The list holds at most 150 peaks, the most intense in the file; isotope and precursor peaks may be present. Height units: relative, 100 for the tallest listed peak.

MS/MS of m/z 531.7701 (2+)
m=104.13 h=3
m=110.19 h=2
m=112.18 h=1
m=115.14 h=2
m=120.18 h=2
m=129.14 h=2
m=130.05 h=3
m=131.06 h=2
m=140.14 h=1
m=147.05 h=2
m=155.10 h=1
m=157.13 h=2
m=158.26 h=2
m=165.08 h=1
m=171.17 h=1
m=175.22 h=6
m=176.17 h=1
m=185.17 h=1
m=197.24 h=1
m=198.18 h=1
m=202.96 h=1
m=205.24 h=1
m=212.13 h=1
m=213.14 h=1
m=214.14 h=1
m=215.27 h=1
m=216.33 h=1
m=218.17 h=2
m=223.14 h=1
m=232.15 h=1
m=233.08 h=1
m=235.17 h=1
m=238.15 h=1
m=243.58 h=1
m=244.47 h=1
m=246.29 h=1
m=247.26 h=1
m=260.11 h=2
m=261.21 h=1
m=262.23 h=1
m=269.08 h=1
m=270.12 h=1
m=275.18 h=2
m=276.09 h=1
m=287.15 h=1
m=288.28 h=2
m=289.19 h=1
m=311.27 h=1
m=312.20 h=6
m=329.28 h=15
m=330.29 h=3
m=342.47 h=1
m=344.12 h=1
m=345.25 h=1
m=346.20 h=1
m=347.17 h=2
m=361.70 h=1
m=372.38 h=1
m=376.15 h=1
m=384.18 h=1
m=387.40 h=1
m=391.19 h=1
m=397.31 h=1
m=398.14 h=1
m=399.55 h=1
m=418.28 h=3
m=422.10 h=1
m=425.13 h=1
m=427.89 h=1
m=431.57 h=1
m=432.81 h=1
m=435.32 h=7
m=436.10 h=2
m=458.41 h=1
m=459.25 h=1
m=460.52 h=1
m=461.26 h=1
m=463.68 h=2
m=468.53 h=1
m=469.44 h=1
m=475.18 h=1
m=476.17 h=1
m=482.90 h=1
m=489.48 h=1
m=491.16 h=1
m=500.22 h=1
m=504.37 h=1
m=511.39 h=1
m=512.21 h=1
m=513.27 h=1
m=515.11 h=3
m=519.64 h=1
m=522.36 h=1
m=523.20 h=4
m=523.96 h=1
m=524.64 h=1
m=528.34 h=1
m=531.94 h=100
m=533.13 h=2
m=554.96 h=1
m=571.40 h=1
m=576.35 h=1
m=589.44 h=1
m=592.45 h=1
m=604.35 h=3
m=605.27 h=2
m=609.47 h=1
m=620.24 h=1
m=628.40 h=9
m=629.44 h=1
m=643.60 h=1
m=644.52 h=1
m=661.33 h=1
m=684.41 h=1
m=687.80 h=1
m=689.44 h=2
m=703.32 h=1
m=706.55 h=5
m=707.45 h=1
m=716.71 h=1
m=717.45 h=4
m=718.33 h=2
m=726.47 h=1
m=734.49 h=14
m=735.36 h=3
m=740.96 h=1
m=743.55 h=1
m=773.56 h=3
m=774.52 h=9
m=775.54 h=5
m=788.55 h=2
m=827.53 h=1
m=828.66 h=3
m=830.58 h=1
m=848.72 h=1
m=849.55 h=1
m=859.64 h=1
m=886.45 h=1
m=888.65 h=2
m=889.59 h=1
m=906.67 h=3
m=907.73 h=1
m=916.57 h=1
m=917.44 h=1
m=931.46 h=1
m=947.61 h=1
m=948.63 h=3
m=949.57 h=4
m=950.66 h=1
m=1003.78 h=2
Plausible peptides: {"RYDLGEPGR": "99%"}
PTMs: none
Formula: C45H71N15O15
Calculated mass: 1061.5254 Da
Error: +0.2 ppm
Intensity explained: 23%
Bond coverage: 7 of 8
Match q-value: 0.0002
Protein: DNA-directed RNA polymerase subunit beta (rpoB, Q9RVV9)
Position in protein: 281-289
Species: Deinococcus radiodurans
Observed mass: 1061.526 Da
Peak identities: 129.14 (a_1), 157.13 (y_1-H2O), 175.22 (y_1), 232.15 (y_2), 311.27 (y_3-H2O), 329.28 (y_3), 418.28 (b_3-NH3), 435.32 (b_3), 458.41 (y_4), 523.20 (prec-H2O++), 628.40 (y_6), 629.44 (y_6 isotope), 717.45 (b_6-NH3), 718.33 (b_6-NH3 isotope), 726.47 (y_7-NH3), 734.49 (b_6), 735.36 (b_6 isotope), 743.55 (y_7), 906.67 (y_8), 907.73 (y_8 isotope)

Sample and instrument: The peptides result from digestion with trypsin. Fragmentation type: HCD. Fragment tolerance: 0.5 m/z.